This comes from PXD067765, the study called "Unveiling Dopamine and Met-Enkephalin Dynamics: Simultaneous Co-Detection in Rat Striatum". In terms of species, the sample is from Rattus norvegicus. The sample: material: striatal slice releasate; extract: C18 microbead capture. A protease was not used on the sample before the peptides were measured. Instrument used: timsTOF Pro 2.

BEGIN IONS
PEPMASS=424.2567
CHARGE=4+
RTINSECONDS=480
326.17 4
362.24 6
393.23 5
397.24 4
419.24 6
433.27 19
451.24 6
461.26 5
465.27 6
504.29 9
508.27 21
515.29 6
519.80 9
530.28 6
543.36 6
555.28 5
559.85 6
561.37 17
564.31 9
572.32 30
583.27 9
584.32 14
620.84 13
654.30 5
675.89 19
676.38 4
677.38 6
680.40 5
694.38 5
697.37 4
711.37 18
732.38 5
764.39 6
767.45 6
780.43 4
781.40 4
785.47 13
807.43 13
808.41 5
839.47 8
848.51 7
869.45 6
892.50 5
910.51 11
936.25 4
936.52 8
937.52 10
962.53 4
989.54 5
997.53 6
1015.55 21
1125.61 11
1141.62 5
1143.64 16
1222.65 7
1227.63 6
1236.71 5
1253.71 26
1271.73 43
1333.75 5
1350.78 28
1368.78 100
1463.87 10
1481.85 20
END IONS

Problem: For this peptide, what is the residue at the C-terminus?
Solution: The residue is lysine (K).

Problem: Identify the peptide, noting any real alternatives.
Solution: VLLPKKTESHKAKSK, almost certain

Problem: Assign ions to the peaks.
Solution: {"1368.78": "y12", "1271.73": "y11", "572.32": "y10^2", "1350.78": "y12-H2O", "1253.71": "y11-H2O", "1015.55": "y9", "508.27": "y9^2", "1481.85": "y13", "433.27": "y4", "675.89": "y12-H2O^2", "561.37": "y5", "1143.64": "y10", "785.47": "y7", "1125.61": "y10-H2O", "1463.87": "y13-H2O", "362.24": "y3", "767.45": "y7-H2O", "997.53": "y9-H2O", "543.36": "y5-H2O", "393.23": "y7^2", "680.40": "y6-H2O", "676.38": "y12-NH3^2"}

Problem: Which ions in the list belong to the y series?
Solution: y3, y4, y5, y7, y9, y10, y11, y12 and y13.

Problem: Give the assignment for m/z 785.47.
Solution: m/z 785.47 is identified as y7, representing the last 7 residues (SHKAKSK), charge 1+.

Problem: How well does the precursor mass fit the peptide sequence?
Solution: We calculate m/z 424.2635, so the error is -16.1 ppm.

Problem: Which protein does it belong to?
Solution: Histone H2A (A0ABK0L174), residues 175 to 189 (other genes whose proteins hold it: 1).